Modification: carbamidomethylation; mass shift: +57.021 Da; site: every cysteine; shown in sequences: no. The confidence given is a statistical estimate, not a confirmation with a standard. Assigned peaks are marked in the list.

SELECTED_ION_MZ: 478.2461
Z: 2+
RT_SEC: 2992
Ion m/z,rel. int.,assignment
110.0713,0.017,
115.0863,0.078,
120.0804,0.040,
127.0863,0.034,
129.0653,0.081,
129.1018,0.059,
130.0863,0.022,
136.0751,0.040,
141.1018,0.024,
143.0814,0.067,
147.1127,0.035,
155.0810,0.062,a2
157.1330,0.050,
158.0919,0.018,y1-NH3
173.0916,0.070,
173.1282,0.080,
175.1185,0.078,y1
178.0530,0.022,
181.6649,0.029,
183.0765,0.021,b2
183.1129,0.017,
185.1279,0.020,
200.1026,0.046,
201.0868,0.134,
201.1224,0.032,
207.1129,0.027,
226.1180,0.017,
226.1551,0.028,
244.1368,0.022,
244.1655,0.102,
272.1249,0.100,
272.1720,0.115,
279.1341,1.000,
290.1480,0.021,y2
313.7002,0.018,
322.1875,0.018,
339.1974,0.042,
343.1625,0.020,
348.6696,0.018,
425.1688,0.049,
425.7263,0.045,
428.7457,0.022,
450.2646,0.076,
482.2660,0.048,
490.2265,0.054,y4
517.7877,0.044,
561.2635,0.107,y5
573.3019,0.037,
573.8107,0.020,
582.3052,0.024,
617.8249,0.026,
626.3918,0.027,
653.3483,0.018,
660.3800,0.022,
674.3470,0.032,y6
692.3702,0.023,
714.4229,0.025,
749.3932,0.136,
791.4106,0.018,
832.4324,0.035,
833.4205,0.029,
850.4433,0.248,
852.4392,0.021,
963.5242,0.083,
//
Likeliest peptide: (pyro)-QAVIAAEDR - very likely, 90%
Formula: C40H66N12O15
Precursor error: +0.6 ppm
Intensity explained: 10%
Bonds covered: 6 of 8
Source protein: Penicillin-binding protein 1A (ponA1, P71707)
Protein positions: 207-215
Precursor neutral mass: 954.478 Da
Residues the ladder does not order: Q1-A2, A6-E7

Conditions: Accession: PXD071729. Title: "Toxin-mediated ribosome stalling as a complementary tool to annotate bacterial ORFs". The sample material stems from Mycobacterium tuberculosis H37Rv. Enzymatic digestion was performed using trypsin. What were the spectra measured on? Orbitrap Eclipse.